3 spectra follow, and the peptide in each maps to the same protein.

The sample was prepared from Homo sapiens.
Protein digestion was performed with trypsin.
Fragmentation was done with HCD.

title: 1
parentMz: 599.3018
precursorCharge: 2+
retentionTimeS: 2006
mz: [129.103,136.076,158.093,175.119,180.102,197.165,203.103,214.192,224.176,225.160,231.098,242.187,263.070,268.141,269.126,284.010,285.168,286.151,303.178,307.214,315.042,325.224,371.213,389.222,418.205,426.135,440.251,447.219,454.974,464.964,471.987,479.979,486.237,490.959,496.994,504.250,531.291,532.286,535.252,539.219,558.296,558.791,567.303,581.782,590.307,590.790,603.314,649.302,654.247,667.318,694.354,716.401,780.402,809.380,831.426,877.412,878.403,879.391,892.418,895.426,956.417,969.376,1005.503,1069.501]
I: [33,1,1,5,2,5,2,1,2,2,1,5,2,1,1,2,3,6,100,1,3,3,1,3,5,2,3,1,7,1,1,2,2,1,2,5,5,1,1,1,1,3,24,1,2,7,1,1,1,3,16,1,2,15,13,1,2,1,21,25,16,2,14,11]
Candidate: KLM[Oxidation]DYIDQR, very strong, 99%
Fragment annotation:
175.119,y1 +R
303.178,y2 +Q
418.205,y3 +D
531.291,y4 +I
694.354,y5 +Y
809.380,y6 +D
956.417,y7 +M[Oxidation]
1069.501,y8 +L
535.252,y8(2+)
242.187,b2 +KL
389.222,b3 +M[Oxidation]
504.250,b4 +D
667.318,b5 +Y
780.402,b6 +I
895.426,b7 +D
158.093,y1-17
285.168,y2-18
286.151,y2-17
892.418,y7-64
1005.503,y8-64
224.176,b2-18
225.160,b2-17
325.224,b3-64
371.213,b3-18
440.251,b4-64
486.237,b4-18
603.314,b5-64
649.302,b5-18
716.401,b6-64
831.426,b7-64
877.412,b7-18
878.403,b7-17
214.192,a2
567.303,prec-64(2+)
590.790,prec-17(2+)
263.070,int(M[Oxidation]D)
426.135,int(M[Oxidation]DY)
539.219,int(LM[Oxidation]DY)
136.076,Imm-Y

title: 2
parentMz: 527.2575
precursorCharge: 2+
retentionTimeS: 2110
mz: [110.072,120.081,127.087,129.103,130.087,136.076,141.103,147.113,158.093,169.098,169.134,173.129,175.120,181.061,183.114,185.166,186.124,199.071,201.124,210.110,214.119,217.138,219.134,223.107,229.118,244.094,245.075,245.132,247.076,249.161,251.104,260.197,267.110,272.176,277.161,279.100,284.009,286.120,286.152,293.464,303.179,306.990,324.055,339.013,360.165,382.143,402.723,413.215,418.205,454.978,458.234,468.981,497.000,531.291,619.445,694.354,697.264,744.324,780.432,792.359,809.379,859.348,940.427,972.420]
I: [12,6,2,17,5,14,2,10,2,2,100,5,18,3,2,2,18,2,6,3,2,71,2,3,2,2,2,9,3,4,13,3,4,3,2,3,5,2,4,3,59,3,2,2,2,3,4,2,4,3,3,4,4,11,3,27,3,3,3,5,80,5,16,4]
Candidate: LMDYIDQR, very strong, 99%
Fragment annotation:
175.120,y1 +R
303.179,y2 +Q
418.205,y3 +D
531.291,y4 +I
694.354,y5 +Y
809.379,y6 +D
940.427,y7 +M
245.132,b2 +LM
360.165,b3 +D
158.093,y1-17
286.152,y2-17
792.359,y6-17
217.138,a2
201.124,int(ID-28)
229.118,int(ID)
244.094,int(DQ)
247.076,int(MD)
251.104,int(DY-28)
279.100,int(DY)
136.076,Imm-Y

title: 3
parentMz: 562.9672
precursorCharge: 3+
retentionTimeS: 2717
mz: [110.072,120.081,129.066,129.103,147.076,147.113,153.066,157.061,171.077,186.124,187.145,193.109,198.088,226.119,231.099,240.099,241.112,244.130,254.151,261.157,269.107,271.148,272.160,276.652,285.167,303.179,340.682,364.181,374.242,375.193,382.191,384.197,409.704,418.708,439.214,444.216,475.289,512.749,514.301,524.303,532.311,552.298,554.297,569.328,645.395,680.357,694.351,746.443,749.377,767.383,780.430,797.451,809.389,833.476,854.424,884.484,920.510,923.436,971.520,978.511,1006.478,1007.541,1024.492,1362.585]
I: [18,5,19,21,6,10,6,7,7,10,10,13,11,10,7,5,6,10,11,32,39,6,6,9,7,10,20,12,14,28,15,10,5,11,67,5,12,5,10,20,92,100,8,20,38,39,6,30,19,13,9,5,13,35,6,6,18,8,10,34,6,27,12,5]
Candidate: HMIGLQSSSTLGTLNK, very strong, 99%
Fragment annotation:
147.113,y1 +K
261.157,y2 +N
374.242,y3 +L
475.289,y4 +T
532.311,y5 +G
645.395,y6 +L
746.443,y7 +T
833.476,y8 +S
920.510,y9 +S
1007.541,y10 +S
269.107,b2 +HM
382.191,b3 +I
439.214,b4 +G
552.298,b5 +L
276.652,b5(2+)
680.357,b6 +Q
340.682,b6(2+)
767.383,b7 +S
384.197,b7(2+)
854.424,b8 +S
129.103,y1-18
244.130,y2-17
514.301,y5-18
364.181,b3-18
749.377,b7-18
375.193,b7-18(2+)
418.708,b8-18(2+)
923.436,b9-18
1024.492,b10-18
512.749,b10-18(2+)
241.112,a2
524.303,a5
254.151,int(TLG-18)
272.160,int(TLG)
110.072,Imm-H

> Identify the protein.
ATPase PAAT (PAAT, Q9H8K7).

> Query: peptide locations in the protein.
HMIGLQSSSTLGTLNK (236-251), KLMDYIDQR (392-400), LMDYIDQR (393-400).

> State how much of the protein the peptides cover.
25 of 445 amino acid residues (6%).